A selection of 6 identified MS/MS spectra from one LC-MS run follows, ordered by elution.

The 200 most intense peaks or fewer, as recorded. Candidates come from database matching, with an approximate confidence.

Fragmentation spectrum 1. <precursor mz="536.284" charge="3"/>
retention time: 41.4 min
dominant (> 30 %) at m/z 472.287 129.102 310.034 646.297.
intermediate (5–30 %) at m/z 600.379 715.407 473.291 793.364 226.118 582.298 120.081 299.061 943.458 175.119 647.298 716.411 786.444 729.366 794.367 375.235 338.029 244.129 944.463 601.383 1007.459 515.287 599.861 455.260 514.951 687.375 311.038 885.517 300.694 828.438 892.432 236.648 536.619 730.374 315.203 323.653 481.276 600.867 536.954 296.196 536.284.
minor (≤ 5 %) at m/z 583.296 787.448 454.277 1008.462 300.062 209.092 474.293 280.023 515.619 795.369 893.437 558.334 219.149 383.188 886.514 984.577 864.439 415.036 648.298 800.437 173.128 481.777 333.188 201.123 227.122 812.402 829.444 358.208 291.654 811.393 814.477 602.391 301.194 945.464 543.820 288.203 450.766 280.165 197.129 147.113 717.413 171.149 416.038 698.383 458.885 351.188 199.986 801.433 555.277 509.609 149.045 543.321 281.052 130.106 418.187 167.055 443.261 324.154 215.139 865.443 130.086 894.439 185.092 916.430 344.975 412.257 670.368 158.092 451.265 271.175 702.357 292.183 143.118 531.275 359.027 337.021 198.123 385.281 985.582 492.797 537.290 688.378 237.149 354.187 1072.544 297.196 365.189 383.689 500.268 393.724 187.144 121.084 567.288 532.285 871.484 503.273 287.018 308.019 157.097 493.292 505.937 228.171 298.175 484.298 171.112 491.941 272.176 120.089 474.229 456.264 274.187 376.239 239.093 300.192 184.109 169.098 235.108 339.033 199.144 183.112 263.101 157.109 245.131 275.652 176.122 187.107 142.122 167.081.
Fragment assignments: 472.287 [y4]; 646.297 [b5]; 600.379 [y5]; 715.407 [y6]; 473.291 [y4 M+1]; 793.364 [b6]; 582.298 [b5-64]; 120.081 [imm F]; 943.458 [b8-64]; 175.119 [y1]; 647.298 [b5 M+1]; 716.411 [y6 M+1]; 729.366 [b6-64]; 794.367 [b6 M+1]; 375.235 [y3]; 244.129 [internal-DK]; 944.463 [b8-64 M+1]; 601.383 [y5 M+1]; 1007.459 [b8]; 515.287 [prec-64^3 M+1]; 455.260 [y4-17]; 514.951 [prec-64^3]; 300.694 [y5^2]; 828.438 [b7-64]; 892.432 [b7]; 236.648 [y4^2]; 536.619 [prec^3 M+1]; 730.374 [b6-64 M+1]; 323.653 [b5^2]; 481.276 [y8^2]; 536.954 [prec^3 M+2]; 536.284 [prec^3]; 583.296 [b5-64 M+1]; 454.277 [y4-18]; 1008.462 [b8 M+1]; 474.293 [y4 M+2]; 515.619 [prec-64^3 M+2]; 795.369 [b6 M+2]; 893.437 [b7 M+1]; 864.439 [a7]; 648.298 [b5 M+2]; 173.128 [internal-SL-28]; 481.777 [y8^2 M+1]; 201.123 [internal-SL]; 829.444 [b7-64 M+1]; 358.208 [y6^2]; 814.477 [y7]; 602.391 [y5 M+2]; 301.194 [y5^2 M+1]; 945.464 [b8-64 M+2]; 288.203 [y2]; 280.165 [internal-PSL-18]; 717.413 [y6 M+2]; 698.383 [y6-17]; 418.187 [b3]; 324.154 [b5^2 M+1]; 865.443 [a7 M+1]; 894.439 [b7 M+2]; 185.092 [internal-PS]; 158.092 [y1-17]; 271.175 [y2-17]; 292.183 [y5-17^2]; 531.275 [b4]; 537.290 [prec^3 M+3]; 237.149 [y4^2 M+1]; 354.187 [b3-64]; 121.084 [imm F M+1]; 532.285 [internal-RLDF]; 503.273 [a4]; 157.097 [internal-PS-28]; 298.175 [internal-PSL]; 456.264 [y4-17 M+1]; 376.239 [y3 M+1]; 235.108 [internal-DF-28]; 183.112 [internal-SL-18]; 263.101 [internal-DF]; 157.109 [y1-18]; 245.131 [internal-DK M+1]; 176.122 [y1 M+1]; 167.081 [internal-PS-18]
Ranking:
* M[+15.9949]NRLDFVDKPSLR | 0.99
Calculated mass: 1605.8297 Da; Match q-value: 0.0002

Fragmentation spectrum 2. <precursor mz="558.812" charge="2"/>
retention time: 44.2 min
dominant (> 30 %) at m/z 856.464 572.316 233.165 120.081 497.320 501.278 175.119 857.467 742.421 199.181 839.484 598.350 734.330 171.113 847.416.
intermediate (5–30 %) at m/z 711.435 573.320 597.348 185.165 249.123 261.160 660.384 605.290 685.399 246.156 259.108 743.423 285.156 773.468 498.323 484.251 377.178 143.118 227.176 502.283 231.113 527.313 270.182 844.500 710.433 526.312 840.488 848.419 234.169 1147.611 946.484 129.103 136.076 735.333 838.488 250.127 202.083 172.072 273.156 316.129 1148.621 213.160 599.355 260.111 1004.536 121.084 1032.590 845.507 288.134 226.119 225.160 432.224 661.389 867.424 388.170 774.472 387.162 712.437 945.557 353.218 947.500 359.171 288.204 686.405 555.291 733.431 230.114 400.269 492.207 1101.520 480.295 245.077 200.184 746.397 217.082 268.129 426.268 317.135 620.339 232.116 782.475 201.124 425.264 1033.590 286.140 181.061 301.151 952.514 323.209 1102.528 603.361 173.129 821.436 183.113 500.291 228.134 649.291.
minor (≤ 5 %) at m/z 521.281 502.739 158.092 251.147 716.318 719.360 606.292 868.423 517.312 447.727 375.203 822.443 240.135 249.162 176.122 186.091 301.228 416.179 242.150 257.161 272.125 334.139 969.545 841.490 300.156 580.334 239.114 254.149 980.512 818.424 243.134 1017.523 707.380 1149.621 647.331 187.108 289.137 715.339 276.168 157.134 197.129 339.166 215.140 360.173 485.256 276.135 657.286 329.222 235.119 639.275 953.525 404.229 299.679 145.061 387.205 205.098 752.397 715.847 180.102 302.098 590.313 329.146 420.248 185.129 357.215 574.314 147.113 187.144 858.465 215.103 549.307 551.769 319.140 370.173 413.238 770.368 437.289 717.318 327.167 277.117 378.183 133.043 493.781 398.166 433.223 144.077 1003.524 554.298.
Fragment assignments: 856.464 [y8]; 572.316 [y5]; 233.165 [a2]; 120.081 [imm F]; 501.278 [y4]; 175.119 [y1]; 857.467 [y8 M+1]; 742.421 [y7]; 171.113 [internal-GI]; 573.320 [y5 M+1]; 261.160 [b2]; 685.399 [y6]; 743.423 [y7 M+1]; 285.156 [internal-LNG]; 484.251 [y4-17]; 143.118 [internal-GI-28]; 502.283 [y4 M+1]; 234.169 [a2 M+1]; 172.072 [internal-NG]; 121.084 [imm F M+1]; 226.119 [internal-PQ]; 432.224 [b4]; 686.405 [y6 M+1]; 555.291 [y5-17]; 230.114 [internal-QT]; 952.514 [y9-17]; 228.134 [internal-LN]; 158.092 [y1-17]; 375.203 [b3]; 176.122 [y1 M+1]; 242.150 [internal-GIA]; 969.545 [y9]; 276.168 [y2]; 157.134 [internal-IA-28]; 485.256 [y4-17 M+1]; 953.525 [y9-17 M+1]; 404.229 [y3]; 185.129 [internal-IA]; 574.314 [y5 M+2]; 858.465 [y8 M+2]; 327.167 [internal-PQT]; 433.223 [b4 M+1]; 144.077 [internal-NG-28]
Ranking:
* FLNGIAPQTR | 0.95
Calculated mass: 1115.6087 Da; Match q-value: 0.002
Likely also present: ILSGGVDSTALYPPKR, 3+, precursor 558.65. Ions: 227.176 [b2]; 400.269 [y3]; 497.320 [y4]; 527.313 [b6]; 660.384 [y5]; 773.468 [y6]; 844.500 [y7]; 945.557 [y8]; 1032.590 [y9]; 1147.611 [y10]

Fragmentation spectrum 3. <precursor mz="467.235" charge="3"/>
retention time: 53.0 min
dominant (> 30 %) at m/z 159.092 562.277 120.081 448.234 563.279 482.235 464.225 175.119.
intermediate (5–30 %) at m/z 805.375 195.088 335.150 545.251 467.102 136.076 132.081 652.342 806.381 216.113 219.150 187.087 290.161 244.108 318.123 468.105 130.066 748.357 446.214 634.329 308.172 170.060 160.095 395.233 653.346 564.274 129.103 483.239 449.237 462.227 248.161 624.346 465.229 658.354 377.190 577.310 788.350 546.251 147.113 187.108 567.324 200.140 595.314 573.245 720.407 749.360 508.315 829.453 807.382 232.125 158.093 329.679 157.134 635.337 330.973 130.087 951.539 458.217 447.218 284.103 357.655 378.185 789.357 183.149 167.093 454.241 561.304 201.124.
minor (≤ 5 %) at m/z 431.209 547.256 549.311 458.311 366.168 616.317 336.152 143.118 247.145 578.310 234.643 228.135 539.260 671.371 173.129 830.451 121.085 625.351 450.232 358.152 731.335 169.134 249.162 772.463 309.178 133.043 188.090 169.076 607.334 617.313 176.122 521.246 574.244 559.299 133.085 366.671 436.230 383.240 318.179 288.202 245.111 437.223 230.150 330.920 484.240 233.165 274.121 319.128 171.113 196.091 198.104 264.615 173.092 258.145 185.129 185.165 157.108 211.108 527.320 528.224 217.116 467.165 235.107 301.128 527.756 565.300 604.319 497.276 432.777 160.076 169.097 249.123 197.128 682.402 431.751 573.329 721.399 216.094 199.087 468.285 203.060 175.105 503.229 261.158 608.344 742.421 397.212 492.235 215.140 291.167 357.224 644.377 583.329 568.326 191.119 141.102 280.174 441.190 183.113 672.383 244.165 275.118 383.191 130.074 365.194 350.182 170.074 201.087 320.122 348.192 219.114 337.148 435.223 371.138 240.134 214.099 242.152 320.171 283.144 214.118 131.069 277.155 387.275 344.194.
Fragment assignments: 159.092 [imm W]; 562.277 [y4]; 448.234 [y3]; 563.279 [y4 M+1]; 482.235 [b5]; 464.225 [b5-18]; 175.119 [y1]; 805.375 [y6]; 195.088 [b2]; 335.150 [y2]; 545.251 [y4-17]; 652.342 [b7]; 806.381 [y6 M+1]; 216.113 [internal-GW-28]; 290.161 [b3-18]; 244.108 [internal-GW]; 318.123 [y2-17]; 748.357 [y5]; 634.329 [b7-18]; 308.172 [b3]; 160.095 [imm W M+1]; 653.346 [b7 M+1]; 564.274 [y4 M+2]; 483.239 [b5 M+1]; 449.237 [y3 M+1]; 624.346 [a7]; 465.229 [b5-18 M+1]; 377.190 [b4-18]; 577.310 [b6-18]; 788.350 [y6-17]; 546.251 [y4-17 M+1]; 567.324 [a6]; 200.140 [internal-NL-28]; 595.314 [b6]; 749.360 [y5 M+1]; 807.382 [y6 M+2]; 158.093 [y1-17]; 635.337 [b7-18 M+1]; 789.357 [y6-17 M+1]; 167.093 [a2]; 454.241 [a5]; 201.124 [internal-LS]; 431.209 [y3-17]; 547.256 [y4-17 M+2]; 366.168 [y5-17^2]; 336.152 [y2 M+1]; 143.118 [internal-GL-28]; 578.310 [b6-18 M+1]; 228.135 [internal-NL]; 173.129 [internal-LS-28]; 625.351 [a7 M+1]; 358.152 [internal-GWN]; 731.335 [y5-17]; 309.178 [b3 M+1]; 133.043 [imm C(cam)]; 176.122 [y1 M+1]; 574.244 [internal-WNLC[+57.0215]]; 366.671 [y5-17^2 M+1]; 245.111 [internal-GW M+1]; 484.240 [b5 M+2]; 274.121 [internal-LC[+57.0215]]; 319.128 [y2-17 M+1]; 171.113 [internal-GL]; 196.091 [b2 M+1]; 198.104 [b4^2]; 258.145 [internal-GLS]; 157.108 [y1-18]; 217.116 [internal-GW-28 M+1]; 301.128 [internal-WN]; 291.167 [b3-18 M+1]; 568.326 [a6 M+1]; 280.174 [a3]; 183.113 [internal-LS-18]; 240.134 [internal-GLS-18]
Ranking:
* HGLSSLGWNLC[+57.0215]R | 0.99
Calculated mass: 1398.6827 Da; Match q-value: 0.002

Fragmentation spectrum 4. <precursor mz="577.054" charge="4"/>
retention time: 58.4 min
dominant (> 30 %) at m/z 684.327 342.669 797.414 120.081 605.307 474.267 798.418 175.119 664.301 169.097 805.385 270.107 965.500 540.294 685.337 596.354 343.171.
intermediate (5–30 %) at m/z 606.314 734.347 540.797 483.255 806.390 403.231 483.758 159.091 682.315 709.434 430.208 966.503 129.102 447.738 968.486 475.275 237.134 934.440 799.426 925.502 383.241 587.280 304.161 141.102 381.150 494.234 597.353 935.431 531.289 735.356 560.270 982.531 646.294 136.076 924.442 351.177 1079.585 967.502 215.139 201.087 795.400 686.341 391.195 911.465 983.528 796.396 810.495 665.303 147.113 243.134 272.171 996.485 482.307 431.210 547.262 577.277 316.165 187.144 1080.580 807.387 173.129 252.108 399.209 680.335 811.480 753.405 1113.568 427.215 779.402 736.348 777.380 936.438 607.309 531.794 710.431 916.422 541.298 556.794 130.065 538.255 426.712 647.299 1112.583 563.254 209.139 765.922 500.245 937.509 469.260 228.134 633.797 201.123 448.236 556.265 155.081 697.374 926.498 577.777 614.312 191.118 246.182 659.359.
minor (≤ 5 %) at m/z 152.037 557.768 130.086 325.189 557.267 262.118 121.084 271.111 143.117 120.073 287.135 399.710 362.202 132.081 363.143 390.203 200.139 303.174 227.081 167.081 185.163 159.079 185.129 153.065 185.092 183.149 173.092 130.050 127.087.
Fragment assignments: 684.327 [b6]; 342.669 [b6^2]; 797.414 [b7]; 120.081 [imm F]; 605.307 [b11-17^2]; 798.418 [b7 M+1]; 169.097 [internal-PA]; 270.107 [internal-PGD]; 965.500 [b9]; 540.294 [y10^2]; 685.337 [b6 M+1]; 596.354 [y5]; 343.171 [b6^2 M+1]; 540.797 [y10^2 M+1]; 483.255 [b9^2]; 483.758 [b9^2 M+1]; 709.434 [y6]; 430.208 [internal-PAFN]; 966.503 [b9 M+1]; 129.102 [y1-18]; 447.738 [b8^2]; 237.134 [internal-VH]; 799.426 [b7 M+2]; 925.502 [y8]; 383.241 [y3]; 141.102 [internal-PA-28]; 597.353 [y5 M+1]; 531.289 [y10-18^2]; 982.531 [y9]; 351.177 [internal-NVH]; 1079.585 [y10]; 967.502 [b9 M+2]; 215.139 [internal-TI]; 686.341 [b6 M+2]; 983.528 [y9 M+1]; 810.495 [y7]; 147.113 [y1]; 482.307 [y4]; 431.210 [internal-PAFN M+1]; 316.165 [internal-PAF]; 187.144 [internal-TI-28]; 1080.580 [y10 M+1]; 173.129 [internal-SL-28]; 399.209 [b7^2]; 779.402 [b7-18]; 531.794 [y10-18^2 M+1]; 710.431 [y6 M+1]; 541.298 [y10^2 M+2]; 556.794 [b10^2]; 1112.583 [b10]; 209.139 [internal-VH-28]; 500.245 [internal-LRDD]; 937.509 [a9]; 228.134 [internal-IN]; 201.123 [internal-SL]; 448.236 [b8^2 M+1]; 155.081 [internal-PG]; 697.374 [y13-18^2]; 926.498 [y8 M+1]; 246.182 [y2]; 130.086 [y1-17]; 262.118 [internal-FN]; 121.084 [imm F M+1]; 271.111 [internal-PGD M+1]; 399.710 [b7^2 M+1]; 390.203 [b7-18^2]; 200.139 [internal-IN-28]; 167.081 [b2-18]; 185.092 [b2]; 127.087 [internal-PG-28]
Ranking:
* PSLRDDIPAFNPGDTINVHVK | 0.90
Calculated mass: 2304.1862 Da
Likely also present: HNELSTLEAEMAVER, 3+, precursor 576.95. Ions: 175.119 [y1]; 252.108 [b2]; 304.161 [y2]; 381.150 [b3]; 403.231 [y3]; 474.267 [y4]; 494.234 [b4]; 682.315 [b6]; 734.347 [y6]; 795.400 [b7]; 805.385 [y7]; 924.442 [b8]; 934.440 [y8]

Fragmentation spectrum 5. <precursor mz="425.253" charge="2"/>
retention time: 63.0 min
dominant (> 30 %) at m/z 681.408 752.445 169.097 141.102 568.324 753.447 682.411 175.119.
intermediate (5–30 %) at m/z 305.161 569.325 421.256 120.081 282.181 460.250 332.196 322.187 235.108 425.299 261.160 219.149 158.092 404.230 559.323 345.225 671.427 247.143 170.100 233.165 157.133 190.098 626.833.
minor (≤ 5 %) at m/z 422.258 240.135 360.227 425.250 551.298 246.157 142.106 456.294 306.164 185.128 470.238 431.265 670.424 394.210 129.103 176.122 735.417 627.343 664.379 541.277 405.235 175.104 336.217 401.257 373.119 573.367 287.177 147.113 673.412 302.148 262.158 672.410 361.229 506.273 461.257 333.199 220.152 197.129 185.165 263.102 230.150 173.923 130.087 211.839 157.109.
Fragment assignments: 681.408 [y5]; 752.445 [y6]; 169.097 [b2]; 141.102 [a2]; 568.324 [y4]; 753.447 [y6 M+1]; 682.411 [y5 M+1]; 175.119 [y1]; 305.161 [y2-17]; 569.325 [y4 M+1]; 421.256 [y3]; 120.081 [imm F]; 282.181 [b3]; 332.196 [internal-ALF]; 322.187 [y2]; 261.160 [internal-LF]; 219.149 [internal-FV-28]; 158.092 [y1-17]; 404.230 [y3-17]; 247.143 [internal-FV]; 170.100 [b2 M+1]; 233.165 [internal-LF-28]; 157.133 [internal-AL-28]; 422.258 [y3 M+1]; 360.227 [internal-LFV]; 425.250 [prec^2]; 551.298 [y4-17]; 142.106 [a2 M+1]; 306.164 [y2-17 M+1]; 185.128 [internal-AL]; 431.265 [internal-ALFV]; 394.210 [internal-FVF]; 176.122 [y1 M+1]; 735.417 [y6-17]; 664.379 [y5-17]; 405.235 [y3-17 M+1]; 262.158 [internal-LF M+1]; 361.229 [internal-LFV M+1]; 333.199 [internal-ALF M+1]; 220.152 [internal-FV-28 M+1]; 157.109 [y1-18]
Ranking:
* PALFVFR | 0.90
Calculated mass: 848.4909 Da

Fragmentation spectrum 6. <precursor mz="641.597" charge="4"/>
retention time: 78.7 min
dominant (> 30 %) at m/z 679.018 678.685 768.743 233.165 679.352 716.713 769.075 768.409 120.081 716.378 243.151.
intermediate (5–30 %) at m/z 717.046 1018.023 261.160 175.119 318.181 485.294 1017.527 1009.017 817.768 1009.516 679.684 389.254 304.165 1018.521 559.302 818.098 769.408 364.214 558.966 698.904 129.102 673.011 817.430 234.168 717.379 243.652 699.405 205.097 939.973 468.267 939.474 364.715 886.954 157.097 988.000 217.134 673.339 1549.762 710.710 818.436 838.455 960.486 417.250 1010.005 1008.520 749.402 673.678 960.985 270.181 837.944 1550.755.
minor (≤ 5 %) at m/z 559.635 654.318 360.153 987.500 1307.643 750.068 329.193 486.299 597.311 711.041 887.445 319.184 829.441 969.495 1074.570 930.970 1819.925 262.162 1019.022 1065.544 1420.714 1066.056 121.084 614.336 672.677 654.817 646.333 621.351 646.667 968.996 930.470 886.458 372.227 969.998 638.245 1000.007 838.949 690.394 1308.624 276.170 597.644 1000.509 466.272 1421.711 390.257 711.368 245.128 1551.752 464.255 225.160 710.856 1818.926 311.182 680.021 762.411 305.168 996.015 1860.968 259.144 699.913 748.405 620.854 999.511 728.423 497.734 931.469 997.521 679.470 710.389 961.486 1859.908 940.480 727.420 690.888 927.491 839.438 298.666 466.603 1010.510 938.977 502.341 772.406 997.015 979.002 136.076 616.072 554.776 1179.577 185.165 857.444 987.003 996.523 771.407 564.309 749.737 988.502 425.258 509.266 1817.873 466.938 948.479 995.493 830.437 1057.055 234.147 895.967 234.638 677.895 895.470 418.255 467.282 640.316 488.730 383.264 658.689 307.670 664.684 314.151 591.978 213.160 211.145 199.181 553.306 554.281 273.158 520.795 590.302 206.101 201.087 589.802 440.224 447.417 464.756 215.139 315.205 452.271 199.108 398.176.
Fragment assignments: 679.018 [y17^3 M+1]; 678.685 [y17^3]; 768.743 [y20^3 M+1]; 233.165 [a2]; 679.352 [y17^3 M+2]; 716.713 [y18^3 M+1]; 769.075 [y20^3 M+2]; 768.409 [y20^3]; 120.081 [imm F]; 716.378 [y18^3]; 243.151 [y4^2]; 717.046 [y18^3 M+2]; 1018.023 [y17^2 M+1]; 261.160 [b2]; 175.119 [y1]; 318.181 [b3]; 485.294 [y4]; 1017.527 [y17^2]; 1009.017 [y17-17^2]; 817.768 [y21^3 M+1]; 1009.516 [y17-17^2 M+1]; 679.684 [y17^3 M+3]; 389.254 [a4]; 304.165 [internal-FGV]; 1018.521 [y17^2 M+2]; 559.302 [y14^3 M+1]; 818.098 [y21^3 M+2]; 769.408 [y20^3 M+3]; 364.214 [y6^2]; 558.966 [y14^3]; 698.904 [y12^2]; 129.102 [internal-GV-28]; 817.430 [y21^3]; 234.168 [a2 M+1]; 717.379 [y18^3 M+3]; 243.652 [y4^2 M+1]; 699.405 [y12^2 M+1]; 205.097 [internal-FG]; 468.267 [y4-17]; 364.715 [y6^2 M+1]; 886.954 [y15-17^2]; 157.097 [internal-GV]; 217.134 [internal-PF-28]; 818.436 [y21^3 M+3]; 838.455 [y7-18]; 960.486 [y16-17^2]; 417.250 [b4]; 1010.005 [y17-17^2 M+2]; 1008.520 [y17-18^2]; 749.402 [y19^3]; 960.985 [y16-17^2 M+1]; 270.181 [internal-GVL]; 837.944 [y14^2]; 559.635 [y14^3 M+2]; 360.153 [internal-PFD]; 486.299 [y4 M+1]; 597.311 [y15^3]; 887.445 [y15-17^2 M+1]; 319.184 [b3 M+1]; 829.441 [y14-17^2]; 969.495 [y16^2 M+1]; 1819.925 [b16-17]; 262.162 [b2 M+1]; 1019.022 [y17^2 M+3]; 1065.544 [y18-17^2]; 1066.056 [y18-17^2 M+1]; 121.084 [imm F M+1]; 614.336 [y5]; 646.333 [y16^3]; 646.667 [y16^3 M+1]; 968.996 [y16^2]; 886.458 [y15-18^2]; 969.998 [y16^2 M+2]; 638.245 [internal-PFDYD]; 690.394 [y12-17^2]; 597.644 [y15^3 M+1]; 466.272 [y12^3]; 390.257 [a4 M+1]; 245.128 [internal-PF]; 464.255 [y8^2]; 1818.926 [b16-18]; 311.182 [internal-PGR]; 305.168 [internal-FGV M+1]; 699.913 [y12^2 M+2]; 620.854 [y11^2]; 710.389 [y6-17]; 961.486 [y16-17^2 M+2]; 727.420 [y6]; 690.888 [y12-17^2 M+1]; 927.491 [y8]; 839.438 [y7-17]; 298.666 [y5-18^2]; 466.603 [y12^3 M+1]; 1010.510 [y17-17^2 M+3]; 136.076 [imm Y]; 185.165 [internal-VL-28]; 564.309 [y10^2]; 749.737 [y19^3 M+1]; 466.938 [y12^3 M+2]; 895.967 [y15^2 M+1]; 234.638 [y4-17^2]; 895.470 [y15^2]; 418.255 [b4 M+1]; 467.282 [y4-18]; 307.670 [y5^2]; 213.160 [internal-VL]; 211.145 [internal-LP]; 520.795 [y9^2]; 206.101 [internal-FG M+1]; 201.087 [internal-AE]; 440.224 [internal-EPGR]; 464.756 [y8^2 M+1]
Ranking:
* LFGVLPFDYDRLSIAELEPGRR | 0.99
Calculated mass: 2562.3595 Da; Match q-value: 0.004

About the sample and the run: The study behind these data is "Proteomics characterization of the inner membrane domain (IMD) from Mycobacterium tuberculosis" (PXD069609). The material is from Mycobacterium tuberculosis TBR27. The sample: material: inner membrane domain fraction; medium: Middlebrook 7H9 with OADC. The peptides come from proteins digested with trypsin. MS used: Q Exactive.